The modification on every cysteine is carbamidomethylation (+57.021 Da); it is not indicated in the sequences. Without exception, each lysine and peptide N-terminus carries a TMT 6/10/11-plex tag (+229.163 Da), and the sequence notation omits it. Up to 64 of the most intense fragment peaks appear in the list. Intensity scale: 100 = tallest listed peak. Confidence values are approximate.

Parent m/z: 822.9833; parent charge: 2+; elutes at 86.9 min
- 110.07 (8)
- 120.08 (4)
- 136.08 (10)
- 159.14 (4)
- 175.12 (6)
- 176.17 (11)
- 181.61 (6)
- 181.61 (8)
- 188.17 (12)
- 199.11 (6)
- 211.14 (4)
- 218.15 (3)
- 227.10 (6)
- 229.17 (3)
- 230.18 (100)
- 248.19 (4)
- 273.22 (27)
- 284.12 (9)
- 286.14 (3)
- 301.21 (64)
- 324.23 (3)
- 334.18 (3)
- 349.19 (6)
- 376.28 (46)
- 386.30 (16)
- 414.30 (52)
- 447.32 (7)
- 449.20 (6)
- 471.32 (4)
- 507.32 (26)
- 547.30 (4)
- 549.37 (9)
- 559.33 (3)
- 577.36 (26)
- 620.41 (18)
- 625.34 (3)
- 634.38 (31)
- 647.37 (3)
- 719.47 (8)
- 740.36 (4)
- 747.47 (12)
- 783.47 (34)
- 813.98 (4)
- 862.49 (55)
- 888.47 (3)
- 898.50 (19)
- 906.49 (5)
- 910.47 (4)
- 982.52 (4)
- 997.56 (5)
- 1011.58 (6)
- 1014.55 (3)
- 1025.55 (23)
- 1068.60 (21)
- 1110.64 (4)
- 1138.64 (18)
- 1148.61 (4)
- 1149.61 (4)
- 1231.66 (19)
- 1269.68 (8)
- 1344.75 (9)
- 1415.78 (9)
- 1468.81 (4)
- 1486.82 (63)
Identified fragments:
y1 376.28
y2 507.32
y3 620.41
y4 783.47
y5 898.50
y6 1011.58
y7 1068.60
y8 1231.66
y9 1344.75
b1 301.21
b2 414.30
b3 577.36
b4 634.38
b5 747.47
b6 862.49
b7 1025.55
b8 1138.64
b9 1269.68
a1 273.22
a2 386.30
a3 549.37
a5 719.47
a7 997.56
a8 1110.64
prec-H2O^2+ 813.98
internal-GID 286.14
internal-LYG 334.18
internal-YGID 449.20
immonium Y 136.08
Likeliest peptide: ALYGIDYLMK
Probability: 99%
Modified residues: only the fixed ones
Formula: C72[13C]8H127N13[15N]2O19S
Share of listed intensity explained: 64%
From protein: Formate acetyltransferase 1 (pflB, P09373)
Termini: one end was not made by the enzyme

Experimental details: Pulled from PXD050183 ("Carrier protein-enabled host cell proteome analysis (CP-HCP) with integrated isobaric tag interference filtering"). The material is from Escherichia coli. Enzymatic digestion was performed using trypsin. Instrument: Orbitrap Fusion (fragmentation by HCD).